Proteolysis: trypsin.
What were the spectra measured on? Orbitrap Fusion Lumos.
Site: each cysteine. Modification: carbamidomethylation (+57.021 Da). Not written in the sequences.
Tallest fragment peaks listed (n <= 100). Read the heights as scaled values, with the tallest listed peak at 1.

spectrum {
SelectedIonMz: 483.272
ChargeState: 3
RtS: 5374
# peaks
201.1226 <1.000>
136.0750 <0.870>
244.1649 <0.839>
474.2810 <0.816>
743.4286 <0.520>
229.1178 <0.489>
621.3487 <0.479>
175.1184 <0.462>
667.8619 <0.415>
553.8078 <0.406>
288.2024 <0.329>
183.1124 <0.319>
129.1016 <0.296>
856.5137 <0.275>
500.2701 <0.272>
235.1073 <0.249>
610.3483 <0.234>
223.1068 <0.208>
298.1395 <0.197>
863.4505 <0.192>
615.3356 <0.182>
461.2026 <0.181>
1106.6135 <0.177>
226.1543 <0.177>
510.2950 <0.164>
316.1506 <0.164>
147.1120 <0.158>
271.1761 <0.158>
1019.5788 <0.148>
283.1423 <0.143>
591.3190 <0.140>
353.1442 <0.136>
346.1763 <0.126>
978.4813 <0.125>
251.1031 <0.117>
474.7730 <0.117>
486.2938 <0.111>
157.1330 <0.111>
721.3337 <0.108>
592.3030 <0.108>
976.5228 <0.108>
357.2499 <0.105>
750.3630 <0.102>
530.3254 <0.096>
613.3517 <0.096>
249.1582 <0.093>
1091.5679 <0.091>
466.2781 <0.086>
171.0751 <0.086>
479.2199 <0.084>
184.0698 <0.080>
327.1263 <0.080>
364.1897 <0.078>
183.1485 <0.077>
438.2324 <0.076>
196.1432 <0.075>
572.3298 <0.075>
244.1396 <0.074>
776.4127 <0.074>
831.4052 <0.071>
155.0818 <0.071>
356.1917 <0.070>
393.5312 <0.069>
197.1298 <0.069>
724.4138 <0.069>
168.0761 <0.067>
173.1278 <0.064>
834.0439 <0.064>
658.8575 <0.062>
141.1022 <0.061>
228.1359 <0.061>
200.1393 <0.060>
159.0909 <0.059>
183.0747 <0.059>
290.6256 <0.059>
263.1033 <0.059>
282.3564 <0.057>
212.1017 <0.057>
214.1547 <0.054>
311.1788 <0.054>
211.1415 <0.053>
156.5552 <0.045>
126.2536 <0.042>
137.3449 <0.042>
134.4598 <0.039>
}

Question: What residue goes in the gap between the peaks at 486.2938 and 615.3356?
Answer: The gap is 129.0418, which matches glutamate (E), residue mass 129.0426.

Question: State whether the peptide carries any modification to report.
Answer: No, none to report.

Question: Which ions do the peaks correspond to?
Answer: {"y1": 147.1120, "y2": 244.1649, "y3": 357.2499, "y4": 486.2938, "y5": 615.3356, "y6": 743.4286, "y7": 856.5137, "y8": 1019.5788, "y8^2+": 510.2950, "y9": 1106.6135, "y9^2+": 553.8078, "y10^2+": 610.3483, "y11^2+": 667.8619, "b2": 229.1178, "b5": 592.3030, "b9": 1091.5679, "y1-18": 129.1016, "y2-18": 226.1543, "y11-18^2+": 658.8575, "a2": 201.1226, "int SY-28": 223.1068, "int SY": 251.1031, "int DLS-18": 298.1395, "int DLS": 316.1506, "int LSY-18": 346.1763, "int LSY": 364.1897, "int IKEE": 500.2701, "immonium Y": 136.0750}

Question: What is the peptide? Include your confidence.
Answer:
* LDLSYIKEELPK, high, 99%

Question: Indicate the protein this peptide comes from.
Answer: Tyrosine-protein phosphatase non-receptor type 13 (PTPN13, Q12923), residues 738 to 749.

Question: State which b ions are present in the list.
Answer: b2, b5 and b9.